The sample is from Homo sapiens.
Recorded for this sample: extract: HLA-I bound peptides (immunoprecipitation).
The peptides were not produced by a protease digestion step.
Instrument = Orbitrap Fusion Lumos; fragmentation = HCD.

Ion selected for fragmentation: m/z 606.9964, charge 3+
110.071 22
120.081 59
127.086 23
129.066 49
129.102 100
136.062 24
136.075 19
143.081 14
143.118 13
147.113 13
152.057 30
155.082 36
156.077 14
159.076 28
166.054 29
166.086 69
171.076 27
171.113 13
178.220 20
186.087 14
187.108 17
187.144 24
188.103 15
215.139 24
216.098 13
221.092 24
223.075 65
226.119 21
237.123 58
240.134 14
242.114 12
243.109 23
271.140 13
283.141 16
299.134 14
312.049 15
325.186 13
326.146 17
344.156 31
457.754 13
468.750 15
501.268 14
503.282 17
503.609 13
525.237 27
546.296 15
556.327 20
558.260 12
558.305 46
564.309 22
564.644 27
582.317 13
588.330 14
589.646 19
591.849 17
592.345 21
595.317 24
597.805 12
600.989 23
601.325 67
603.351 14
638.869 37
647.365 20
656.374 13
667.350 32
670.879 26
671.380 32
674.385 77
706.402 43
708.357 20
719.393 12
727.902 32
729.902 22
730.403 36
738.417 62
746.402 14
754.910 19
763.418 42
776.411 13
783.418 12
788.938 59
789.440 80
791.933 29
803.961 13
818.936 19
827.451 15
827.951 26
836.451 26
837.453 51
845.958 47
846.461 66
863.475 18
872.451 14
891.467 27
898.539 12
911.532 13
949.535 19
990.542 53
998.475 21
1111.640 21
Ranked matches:
1) GANTQAAQKLKDKEVAF, high
Elemental formula: C79H131N23O26
Share of listed intensity explained: 45%
Backbone bonds with an ion: 11 of 16
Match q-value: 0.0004
Protein match: Liver carboxylesterase 1 (CES1, P23141)
Position in protein: 530-546
Species: Homo sapiens
Order not shown by the fragments: G1-A2, Q8-K9, D12-V15
Ions assigned: 166.09 (y1 +F); 237.12 (y2 +A); 708.36 (y6); 836.45 (y7 +K); 949.54 (y8 +L); 603.35 (y10^2 +QK); 638.87 (y11^2 +A); 674.39 (y12^2 +A); 738.42 (y13^2 +Q); 788.94 (y14^2 +T); 845.96 (y15^2 +N); 564.31 (y15^3); 129.07 (b2 +GA); 243.11 (b3 +N); 344.16 (b4 +T); 791.93 (b15^2); 827.45 (b16^2 +A); 729.90 (y13-17^2); 837.45 (y15-17^2); 326.15 (b4-18); 525.24 (b6-18); 783.42 (b15-17^2); 818.94 (b16-17^2); 600.99 (precursor-18^3); 601.33 (precursor-17^3); 271.14 (int QAA); 501.27 (int KDKE); 120.08 (immonium F); 564.64 (y15^3 13C); 730.40 (y13-17^2 13C); 789.44 (y14^2 13C); 827.95 (b16^2 13C); 846.46 (y15^2 13C)